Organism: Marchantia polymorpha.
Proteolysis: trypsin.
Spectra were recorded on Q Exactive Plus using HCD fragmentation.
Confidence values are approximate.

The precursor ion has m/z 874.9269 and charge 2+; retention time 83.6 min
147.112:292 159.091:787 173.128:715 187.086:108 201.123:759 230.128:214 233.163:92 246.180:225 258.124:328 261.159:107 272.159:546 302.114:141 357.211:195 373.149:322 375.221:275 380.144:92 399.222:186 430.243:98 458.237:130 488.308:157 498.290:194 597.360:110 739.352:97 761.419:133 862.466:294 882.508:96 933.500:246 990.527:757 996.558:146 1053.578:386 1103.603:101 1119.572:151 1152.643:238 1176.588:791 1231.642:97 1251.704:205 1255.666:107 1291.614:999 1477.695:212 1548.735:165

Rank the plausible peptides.
SIAWDGEGATC[+57.0215]LIEVK
Estimated probability: 99%

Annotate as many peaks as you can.
y12	1291.614
y11	1176.588
imm(W)	159.091
b2	201.123
y9	990.527
a2	173.128
b3	272.159
int. AW	258.124
int. AWD	373.149
y7	862.466
y1	147.112
y3	375.221
y8	933.500
y2	246.180
int. AW-CO	230.128
y13	1477.695
y3-H2O	357.211
y14	1548.735
y4	488.308
y10	1119.572
int. WD	302.114
y6	761.419
b4	458.237
a4	430.243
y13++	739.352
Probably co-isolated: AVDLVVVGGGPAGLAVAQR, charge 2, m/z 875.00; its peaks: b4 399.222, b5 498.290, b6 597.360, y9 882.508, y11 996.558, y12 1053.578, y13 1152.643, y14 1251.704